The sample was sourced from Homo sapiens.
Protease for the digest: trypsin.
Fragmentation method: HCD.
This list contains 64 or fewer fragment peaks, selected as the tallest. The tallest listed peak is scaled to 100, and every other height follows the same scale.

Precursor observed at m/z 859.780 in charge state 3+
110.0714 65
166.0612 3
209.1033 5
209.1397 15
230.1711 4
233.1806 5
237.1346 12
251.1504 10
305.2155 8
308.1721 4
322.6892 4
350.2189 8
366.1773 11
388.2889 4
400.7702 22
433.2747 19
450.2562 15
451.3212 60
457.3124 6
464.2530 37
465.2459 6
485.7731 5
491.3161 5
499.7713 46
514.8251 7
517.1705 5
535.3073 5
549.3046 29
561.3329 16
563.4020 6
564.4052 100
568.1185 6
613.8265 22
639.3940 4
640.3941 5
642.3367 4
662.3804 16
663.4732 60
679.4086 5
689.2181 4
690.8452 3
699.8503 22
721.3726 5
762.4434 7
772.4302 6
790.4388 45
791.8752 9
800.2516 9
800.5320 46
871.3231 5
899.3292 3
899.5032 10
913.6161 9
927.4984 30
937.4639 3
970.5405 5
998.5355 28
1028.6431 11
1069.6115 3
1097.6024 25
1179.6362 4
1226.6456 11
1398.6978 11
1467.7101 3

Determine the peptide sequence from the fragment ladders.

The precursor is at m/z 859.780, its charge is 3+, and its neutral mass is 2576.318 Da.

Series: y; read from: C-terminus; start: water plus a proton (19.018):
y1 451.3212: +432.3034 = K(+304.21)
y2 564.4052: +113.0840 = L/I
y3 663.4732: +99.0680 = V
y4 800.5320: +137.0588 = H
y5 913.6161: +113.0841 = L/I
y6 1028.6431: +115.0270 = D
y7 1179.6362: +150.9931 = C(+47.98)
Last y ion to whole peptide (MH+): 1397.69 = an unresolved gap

b ladder from the N-terminus, baseline proton = 1.007:
b1 433.2747: +432.2674 = Q with the terminal +304.21
b2 561.3329: +128.0582 = Q
b3 662.3804: +101.0475 = T
b4 790.4388: +128.0584 = Q
b5 927.4984: +137.0596 = H
b6 998.5355: +71.0371 = A
b7 1097.6024: +99.0669 = V
b8 1226.6456: +129.0432 = E
b10 1398.6978: +172.0522 = a gap consistent with D + G

Reading, N- to C-terminus: [+304.2071]-QQTQHAVE<172.0522>C[+47.9847]DLHVLK[+304.2071] (unresolved stretches are given as masses). Read L as L or I.

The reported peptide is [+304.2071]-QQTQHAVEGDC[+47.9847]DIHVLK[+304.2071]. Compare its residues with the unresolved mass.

GD accounts for the 172.0522 gap (calc. 172.048).
Peptide mass: 2576.315 Da (calculated).

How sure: 90%
Peak labels: 110.0714 imm H, 209.1033 int(HA), 209.1397 int(HV-CO), 237.1346 int(HV), 251.1504 int(IH), 305.2155 whole tag, 308.1721 int(HAV), 350.2189 int(IHV), 366.1773 int(DIH), 400.7702 y4++, 433.2747 b1, 451.3212 y1, 457.3124 y5++, 464.2530 b5++, 465.2459 int(DIHV), 499.7713 b6++, 514.8251 y6++, 517.1705 int(C[+47.9847]DIH), 549.3046 b7++, 561.3329 b2, 564.4052 y2, 613.8265 b8++, 642.3367 b9++, 662.3804 b3, 663.4732 y3, 690.8452 b10-H2O++, 699.8503 b10++, 762.4434 a4, 772.4302 b4-H2O, 790.4388 b4, 800.5320 y4, 899.5032 a5, 913.6161 y5, 927.4984 b5, 970.5405 a6, 998.5355 b6, 1028.6431 y6, 1069.6115 a7, 1097.6024 b7, 1179.6362 y7, 1226.6456 b8, 1398.6978 b10